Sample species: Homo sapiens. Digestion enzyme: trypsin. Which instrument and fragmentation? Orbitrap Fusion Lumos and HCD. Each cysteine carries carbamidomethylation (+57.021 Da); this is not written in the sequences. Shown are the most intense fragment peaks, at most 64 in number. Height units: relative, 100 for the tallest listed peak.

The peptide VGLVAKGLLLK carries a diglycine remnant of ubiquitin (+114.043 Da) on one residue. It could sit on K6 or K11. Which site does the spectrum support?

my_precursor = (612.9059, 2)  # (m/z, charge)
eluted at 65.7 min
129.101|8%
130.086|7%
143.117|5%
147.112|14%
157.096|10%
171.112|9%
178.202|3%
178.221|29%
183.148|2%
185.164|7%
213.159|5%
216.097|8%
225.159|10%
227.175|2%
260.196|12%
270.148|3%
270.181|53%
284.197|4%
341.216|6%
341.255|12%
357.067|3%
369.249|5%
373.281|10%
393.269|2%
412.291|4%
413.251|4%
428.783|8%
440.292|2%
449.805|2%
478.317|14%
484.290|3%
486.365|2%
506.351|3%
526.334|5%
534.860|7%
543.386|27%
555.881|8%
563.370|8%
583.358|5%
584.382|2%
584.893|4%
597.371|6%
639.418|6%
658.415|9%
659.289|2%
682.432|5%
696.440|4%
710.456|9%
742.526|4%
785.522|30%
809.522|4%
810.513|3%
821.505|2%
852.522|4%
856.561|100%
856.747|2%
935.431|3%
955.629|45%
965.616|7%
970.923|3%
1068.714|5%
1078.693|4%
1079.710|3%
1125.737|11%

Judged by y(1) at 147.112, y(2) at 260.196 and y(5) at 543.386, the fit is to K6 and not to K11. K6 is the modified position, so the peptide reads VGLVAK(+114.04)GLLLK.

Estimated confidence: 99%
Identified fragments: a(2) at 129.101, y(1)-17 at 130.086, int(GL-28) at 143.117, y(1) at 147.112, b(2) at 157.096, int(GL) at 171.112, int(LV-28) at 185.164, int(LV) at 213.159, int(LL) at 227.175, y(2) at 260.196, b(3) at 270.181, int(LVA) at 284.197, int(GLVA) at 341.216, a(4) at 341.255, b(4) at 369.249, y(3) at 373.281, y(6)(2+) at 393.269, int(VAK(+114.04)) at 413.251, y(7)(2+) at 428.783, y(8)(2+) at 478.317, int(AK(+114.04)GL) at 484.290, y(4) at 486.365, int(LVAK(+114.04)) at 526.334, y(9)(2+) at 534.860, y(5) at 543.386, y(10)(2+) at 563.370, b(6) at 682.432, y(6) at 785.522, b(8) at 852.522, y(7) at 856.561, y(8) at 955.629, b(9) at 965.616, y(9) at 1068.714, b(10) at 1078.693, y(10) at 1125.737